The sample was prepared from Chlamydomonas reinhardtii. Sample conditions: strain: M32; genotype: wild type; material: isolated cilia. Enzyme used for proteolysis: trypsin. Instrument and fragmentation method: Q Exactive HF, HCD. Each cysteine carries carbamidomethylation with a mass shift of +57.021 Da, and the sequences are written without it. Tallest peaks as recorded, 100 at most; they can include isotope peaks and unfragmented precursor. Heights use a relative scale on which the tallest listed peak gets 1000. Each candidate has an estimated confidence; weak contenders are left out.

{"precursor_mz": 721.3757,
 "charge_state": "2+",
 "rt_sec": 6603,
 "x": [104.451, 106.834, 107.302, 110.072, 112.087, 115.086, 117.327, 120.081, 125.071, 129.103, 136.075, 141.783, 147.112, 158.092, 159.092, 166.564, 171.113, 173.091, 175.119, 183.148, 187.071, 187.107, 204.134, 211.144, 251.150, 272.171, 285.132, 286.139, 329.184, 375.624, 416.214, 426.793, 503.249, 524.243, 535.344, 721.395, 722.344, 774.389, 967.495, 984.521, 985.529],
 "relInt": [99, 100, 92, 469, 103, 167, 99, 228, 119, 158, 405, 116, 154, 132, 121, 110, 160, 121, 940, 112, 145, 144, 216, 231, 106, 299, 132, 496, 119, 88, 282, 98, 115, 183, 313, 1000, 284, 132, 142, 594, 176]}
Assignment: ADVATPLLHFSDR [99%]
Molecular formula: C64H100N18O20; Error: +0.5 ppm; Share of listed intensity explained: 49%; Observed mass: 1440.737 Da; Stretches of unproven order: A1-D2, A4-T5, P6-L7, L8-H9, F10-D12
Peak labels:
mz,ion
110.072,imm. H
112.087,imm. R-NH3
120.081,imm. F
158.092,y1-NH3
171.113,int VA
173.091,int AT
175.119,y1
183.148,int PL-CO
187.071,b2
211.144,int PL
251.150,int LH
285.132,int HF
286.139,b3
524.243,y4
774.389,y6
967.495,y8-NH3
984.521,y8
985.529,y8 M+1